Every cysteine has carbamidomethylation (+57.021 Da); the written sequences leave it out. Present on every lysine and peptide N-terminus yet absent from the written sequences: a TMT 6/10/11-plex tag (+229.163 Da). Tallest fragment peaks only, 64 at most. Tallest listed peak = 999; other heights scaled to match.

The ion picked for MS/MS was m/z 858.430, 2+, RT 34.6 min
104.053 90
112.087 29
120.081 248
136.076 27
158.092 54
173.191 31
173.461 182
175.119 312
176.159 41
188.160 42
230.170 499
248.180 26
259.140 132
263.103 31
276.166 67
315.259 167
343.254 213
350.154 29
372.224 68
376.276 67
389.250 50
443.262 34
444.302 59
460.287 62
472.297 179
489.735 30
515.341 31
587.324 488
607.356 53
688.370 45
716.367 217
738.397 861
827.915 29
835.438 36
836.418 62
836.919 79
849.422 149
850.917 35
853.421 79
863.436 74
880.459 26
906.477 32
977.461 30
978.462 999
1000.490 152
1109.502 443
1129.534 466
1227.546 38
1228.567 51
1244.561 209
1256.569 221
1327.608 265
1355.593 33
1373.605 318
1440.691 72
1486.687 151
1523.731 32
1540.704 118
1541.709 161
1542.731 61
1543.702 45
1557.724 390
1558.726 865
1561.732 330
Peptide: LEDEFDMFALTR
Conf.: 0.99
Runners-up: none close
Elemental formula: C74[13C]4H119N16[15N]O24S; Calculated mass: 1714.8439 Da; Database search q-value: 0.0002; Measured neutral mass: 1714.845 Da; Residues whose order the peaks leave open: none
Annotated peaks:
104.053 90 imm. M
112.087 29 imm. R-NH3
120.081 248 imm. F
136.076 27 ?
158.092 54 y1-NH3
173.191 31 ?
173.461 182 ?
175.119 312 y1
176.159 41 ?
188.160 42 ?
230.170 499 cleaved tag
248.180 26 ?
259.140 132 y2-NH3
263.103 31 int(FD)
276.166 67 y2
315.259 167 a1
343.254 213 b1
350.154 29 int(MFA)
372.224 68 y3-NH3
376.276 67 ?
389.250 50 y3
443.262 34 y4-NH3
444.302 59 a2
460.287 62 y4
472.297 179 b2
489.735 30 ?
515.341 31 ?
587.324 488 b3
607.356 53 y5
688.370 45 a4
716.367 217 b4
738.397 861 y6
827.915 29 ?
835.438 36 a5
836.418 62 ?
836.919 79 ?
849.422 149 precursor-H2O++
850.917 35 ?
853.421 79 y7
863.436 74 b5
880.459 26 ?
906.477 32 ?
977.461 30 ?
978.462 999 b6
1000.490 152 y8
1109.502 443 b7
1129.534 466 y9
1227.546 38 ?
1228.567 51 a8
1244.561 209 y10
1256.569 221 b8
1327.608 265 b9
1355.593 33 y11-H2O
1373.605 318 y11
1440.691 72 b10
1486.687 151 ?
1523.731 32 b11-H2O
1540.704 118 ?
1541.709 161 ?
1542.731 61 ?
1543.702 45 ?
1557.724 390 ?
1558.726 865 ?
1561.732 330 ?

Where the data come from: The biological source of the sample is Homo sapiens. Conditions of this sample: material: sperm from semen; clinical group: normal. Proteins were subjected to digestion with trypsin. MS2 spectra: HCD, acquired on Orbitrap Fusion.